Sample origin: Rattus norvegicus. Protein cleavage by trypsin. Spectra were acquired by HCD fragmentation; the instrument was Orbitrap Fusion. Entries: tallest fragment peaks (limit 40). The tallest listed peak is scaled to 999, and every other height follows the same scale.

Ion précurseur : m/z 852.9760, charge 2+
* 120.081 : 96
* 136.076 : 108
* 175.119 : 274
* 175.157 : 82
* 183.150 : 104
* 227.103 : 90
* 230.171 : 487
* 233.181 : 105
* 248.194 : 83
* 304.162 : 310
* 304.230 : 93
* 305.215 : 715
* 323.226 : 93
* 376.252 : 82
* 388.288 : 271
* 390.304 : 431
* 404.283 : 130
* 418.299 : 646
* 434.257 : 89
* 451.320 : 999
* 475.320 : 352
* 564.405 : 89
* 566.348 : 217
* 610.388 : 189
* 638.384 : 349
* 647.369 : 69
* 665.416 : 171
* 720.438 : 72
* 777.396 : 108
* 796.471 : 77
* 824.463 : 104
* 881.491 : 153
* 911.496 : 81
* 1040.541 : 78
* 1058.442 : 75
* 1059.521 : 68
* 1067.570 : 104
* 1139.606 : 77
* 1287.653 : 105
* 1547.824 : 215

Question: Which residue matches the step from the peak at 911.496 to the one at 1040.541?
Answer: Gap 129.045: glutamate (E), residue mass 129.043.

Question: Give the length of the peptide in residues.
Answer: Length: 9 residues.

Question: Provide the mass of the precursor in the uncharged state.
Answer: It comes to 1703.937 Da, via (m/z − 1.00728) × 2.

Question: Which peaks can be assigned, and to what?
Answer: [(451.32, "y1"), (305.22, "tag ion"), (418.30, "b1"), (390.30, "a1"), (475.32, "b2"), (638.38, "b3"), (566.35, "y2"), (610.39, "a3"), (665.42, "y3"), (881.49, "y5"), (136.08, "Imm-Y"), (1287.65, "y8"), (1067.57, "y6"), (824.46, "b4"), (911.50, "b5"), (1040.54, "b6"), (1139.61, "b7"), (796.47, "a4")]

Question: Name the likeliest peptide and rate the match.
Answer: [TMTpro]-IGYWSEVDK[TMTpro] [99%]

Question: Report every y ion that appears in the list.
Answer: y1, y2, y3, y5, y6 and y8.

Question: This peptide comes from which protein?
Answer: Glutamate receptor 2 (Gria2, P19491), residues 386 to 394.